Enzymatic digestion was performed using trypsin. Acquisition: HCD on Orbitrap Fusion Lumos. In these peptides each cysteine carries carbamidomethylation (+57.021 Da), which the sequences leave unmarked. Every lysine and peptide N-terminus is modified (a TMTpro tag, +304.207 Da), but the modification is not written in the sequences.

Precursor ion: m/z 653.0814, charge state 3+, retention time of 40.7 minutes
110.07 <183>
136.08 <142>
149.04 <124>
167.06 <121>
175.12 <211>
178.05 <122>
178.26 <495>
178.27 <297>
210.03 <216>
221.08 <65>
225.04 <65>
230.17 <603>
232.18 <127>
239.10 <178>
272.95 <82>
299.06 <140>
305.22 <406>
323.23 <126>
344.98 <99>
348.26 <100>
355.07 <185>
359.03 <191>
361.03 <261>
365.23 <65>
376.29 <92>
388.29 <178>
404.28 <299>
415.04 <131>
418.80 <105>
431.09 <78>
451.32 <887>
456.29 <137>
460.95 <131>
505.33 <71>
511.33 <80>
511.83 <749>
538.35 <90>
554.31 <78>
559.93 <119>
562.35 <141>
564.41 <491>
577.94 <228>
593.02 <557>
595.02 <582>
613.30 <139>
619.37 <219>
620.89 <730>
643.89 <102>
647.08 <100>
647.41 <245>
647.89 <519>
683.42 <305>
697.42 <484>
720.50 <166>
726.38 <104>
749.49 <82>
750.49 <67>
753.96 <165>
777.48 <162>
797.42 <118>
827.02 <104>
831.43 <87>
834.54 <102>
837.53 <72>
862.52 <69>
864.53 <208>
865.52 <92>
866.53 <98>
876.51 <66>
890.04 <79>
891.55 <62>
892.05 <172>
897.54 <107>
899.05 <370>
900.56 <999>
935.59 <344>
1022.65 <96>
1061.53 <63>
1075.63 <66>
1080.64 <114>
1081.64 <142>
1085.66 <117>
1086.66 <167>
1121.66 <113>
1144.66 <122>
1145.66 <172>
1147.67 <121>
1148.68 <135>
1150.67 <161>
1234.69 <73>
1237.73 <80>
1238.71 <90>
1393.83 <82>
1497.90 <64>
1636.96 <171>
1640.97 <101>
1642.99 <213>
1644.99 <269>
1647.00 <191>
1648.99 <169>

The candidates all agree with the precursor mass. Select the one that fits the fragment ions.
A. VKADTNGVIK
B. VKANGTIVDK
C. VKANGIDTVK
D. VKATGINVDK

VKADTNGVIK, labeled A. Count of matched b and y ions: 17 for A, 7 for B, 7 for C and 6 for D.

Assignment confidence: very strong
Assignments: 451.32 -> y(1), 511.83 -> b(4)++, 647.89 -> b(7)++, 564.41 -> y(2), 697.42 -> b(8)++, 305.22 -> intact tag, 935.59 -> y(6), 404.28 -> b(1), 647.41 -> p-NH3+++, 619.37 -> b(6)++, 720.50 -> y(4), 753.96 -> b(9)++, 777.48 -> y(9)++, 562.35 -> b(5)++, 1121.66 -> y(8), 418.80 -> b(2)++, 834.54 -> y(5), 647.08 -> p-H2O+++, 1022.65 -> b(4), 376.29 -> a(1), 1393.83 -> b(8)